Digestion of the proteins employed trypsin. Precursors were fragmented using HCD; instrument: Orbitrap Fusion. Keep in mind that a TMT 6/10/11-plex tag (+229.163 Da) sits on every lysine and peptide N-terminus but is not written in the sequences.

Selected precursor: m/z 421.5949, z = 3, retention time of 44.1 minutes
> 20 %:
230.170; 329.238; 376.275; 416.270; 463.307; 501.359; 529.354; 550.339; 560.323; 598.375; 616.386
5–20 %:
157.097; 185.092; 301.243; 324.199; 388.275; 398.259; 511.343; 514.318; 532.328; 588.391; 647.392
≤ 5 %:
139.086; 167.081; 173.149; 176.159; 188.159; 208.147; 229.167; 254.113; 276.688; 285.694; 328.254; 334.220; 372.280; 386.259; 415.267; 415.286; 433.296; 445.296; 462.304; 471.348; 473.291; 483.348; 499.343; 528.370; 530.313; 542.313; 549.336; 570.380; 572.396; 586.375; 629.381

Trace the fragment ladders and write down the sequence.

The precursor sits at m/z 421.5949 with charge 3+, so the neutral mass is 1261.763 Da.

y series, C-terminal residue first, counted from water plus a proton (19.018):
y1 376.275: +357.257 = K(+229.16)
y2 463.307: +87.032 = S
y3 550.339: +87.032 = S
y4 647.392: +97.053 = P
MH+ exceeds the last y ion by 615.38, corresponding to a gap, left open

b ladder, starting at 1.007 for a proton, read from the N-terminus:
b1 329.238: +328.231 = V with the terminal +229.16
b2 416.270: +87.032 = S
b3 529.354: +113.084 = L/I
b4 616.386: +87.032 = S

The assignment is VSLSPSSK, and calculation gives its mass as 1261.765 Da. The masses do not tell L from I, so that choice is not read from the ladders.

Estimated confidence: secure
Fragment matches: internal SP-CO = 157.097, internal SP-H2O = 167.081, internal SP = 185.092, tag ion = 230.170, a1 = 301.243, y4++ = 324.199, b1 = 329.238, y1 = 376.275, a2 = 388.275, b2-H2O = 398.259, b2 = 416.270, y2-H2O = 445.296, y2 = 463.307, a3 = 501.359, b3-H2O = 511.343, b3 = 529.354, y3-H2O = 532.328, y3 = 550.339, a4 = 588.391, b4-H2O = 598.375, b4 = 616.386, y4-H2O = 629.381, y4 = 647.392